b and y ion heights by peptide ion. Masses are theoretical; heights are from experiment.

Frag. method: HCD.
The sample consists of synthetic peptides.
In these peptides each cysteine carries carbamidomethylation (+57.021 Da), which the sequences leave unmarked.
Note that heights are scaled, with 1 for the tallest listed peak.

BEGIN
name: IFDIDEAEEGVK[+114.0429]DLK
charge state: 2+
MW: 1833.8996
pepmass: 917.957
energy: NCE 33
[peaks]
    147.113 0.16 [y1]
    260.197 0.21 [y2]
    261.160 0.31 [b2]
    375.224 0.14 [y3]
    376.187 1.00 [b3]
    617.362 0.46 [y4]
    773.452 0.54 [y6]
    902.494 0.41 [y7]
    1031.537 0.50 [y8]
    1102.574 0.61 [y9]
    1231.616 0.25 [y10]
    1346.643 0.70 [y11]
    1459.728 0.16 [y12]
    1574.754 0.20 [y13]
END

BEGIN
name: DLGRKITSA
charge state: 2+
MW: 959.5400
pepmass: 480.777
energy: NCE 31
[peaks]
    177.087 0.71 [y2]
    229.118 0.23 [b2]
    278.135 0.21 [y3]
    342.214 0.17 [b6(2+)]
    366.722 0.16 [y7(2+)]
    392.737 0.20 [b7(2+)]
    423.264 1.00 [y8(2+)]
    436.253 0.21 [b8(2+)]
    442.241 0.12 [b4]
    519.314 0.04 [y5]
    570.336 0.47 [b5]
    683.420 0.52 [b6]
    732.436 0.78 [y7]
    784.468 0.28 [b7]
    871.500 0.02 [b8]
END

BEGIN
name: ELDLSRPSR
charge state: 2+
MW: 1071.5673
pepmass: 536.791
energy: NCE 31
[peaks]
    175.119 0.15 [y1]
    243.134 0.05 [b2]
    301.672 0.03 [y5(2+)]
    358.161 0.07 [b3]
    358.214 1.00 [y6(2+)]
    359.204 0.25 [y3]
    415.728 0.09 [y7(2+)]
    472.270 0.36 [y8(2+)]
    515.305 0.01 [y4]
    602.337 0.01 [y5]
    714.378 0.10 [b6]
    830.448 0.05 [y7]
    898.463 0.07 [b8]
END